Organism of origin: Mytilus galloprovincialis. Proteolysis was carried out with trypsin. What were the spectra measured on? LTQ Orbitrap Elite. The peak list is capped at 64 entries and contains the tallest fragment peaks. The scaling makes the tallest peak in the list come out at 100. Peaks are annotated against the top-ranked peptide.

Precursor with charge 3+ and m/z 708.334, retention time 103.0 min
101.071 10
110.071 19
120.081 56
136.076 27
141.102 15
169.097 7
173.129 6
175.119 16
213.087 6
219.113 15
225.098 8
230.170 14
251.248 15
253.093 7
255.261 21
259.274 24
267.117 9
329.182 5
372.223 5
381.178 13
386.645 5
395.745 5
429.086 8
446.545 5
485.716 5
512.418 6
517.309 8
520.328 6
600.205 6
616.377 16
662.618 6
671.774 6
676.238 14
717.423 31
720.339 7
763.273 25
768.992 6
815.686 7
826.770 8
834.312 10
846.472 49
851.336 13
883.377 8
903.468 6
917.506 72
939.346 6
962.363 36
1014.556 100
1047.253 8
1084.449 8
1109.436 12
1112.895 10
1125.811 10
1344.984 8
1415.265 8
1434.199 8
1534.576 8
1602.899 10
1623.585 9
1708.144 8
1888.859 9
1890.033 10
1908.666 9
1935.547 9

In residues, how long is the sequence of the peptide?
The peptide has 18 residues.

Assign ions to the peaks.
imm(Q) 101.071, imm(H) 110.071, imm(F) 120.081, imm(Y) 136.076, internal PA-28 141.102, internal PA 169.097, y1 175.119, internal HS 225.098, internal DH 253.093, a2 267.117, internal TVQ 329.182, y3-17 372.223, y4 517.309, y5 616.377, b5 676.238, y6 717.423, b6 763.273, b7 834.312, y7 846.472, y8 917.506, b8 962.363, y9 1014.556, b9 1109.436

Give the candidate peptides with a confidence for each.
YMEDHSAQFPAETVQTLR
Est. probability: 0.99

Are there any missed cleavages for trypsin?
Missed cleavages: none.